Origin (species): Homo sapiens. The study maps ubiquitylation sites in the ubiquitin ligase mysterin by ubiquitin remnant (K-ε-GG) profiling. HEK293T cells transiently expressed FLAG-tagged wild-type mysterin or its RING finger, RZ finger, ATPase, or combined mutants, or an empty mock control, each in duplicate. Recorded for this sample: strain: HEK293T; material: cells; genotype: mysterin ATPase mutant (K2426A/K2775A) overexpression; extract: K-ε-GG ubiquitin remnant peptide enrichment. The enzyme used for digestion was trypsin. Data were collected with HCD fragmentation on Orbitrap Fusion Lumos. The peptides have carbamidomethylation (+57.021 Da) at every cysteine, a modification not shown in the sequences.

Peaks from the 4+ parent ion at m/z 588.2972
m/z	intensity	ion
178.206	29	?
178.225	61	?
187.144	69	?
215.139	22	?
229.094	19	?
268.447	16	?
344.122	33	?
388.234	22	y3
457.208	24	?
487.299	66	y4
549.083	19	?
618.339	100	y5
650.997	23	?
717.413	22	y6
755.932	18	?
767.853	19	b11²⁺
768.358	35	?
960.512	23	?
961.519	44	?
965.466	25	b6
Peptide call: FYQHK[GG]FPEVEDVVMVNVR
Posterior probability: 90%
Alternatives: none
Modified residues: a diglycine remnant of ubiquitin on K5 | Molecular formula: C107H160N28O30S | Calculated monoisotopic mass: 2349.1576 Da | Matched intensity: 37% | Bond coverage: 6 of 17 | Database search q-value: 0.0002 | Precursor neutral mass: 2349.160 Da | Residues the ladder does not order: F1-F6, P7-D11, N16-R18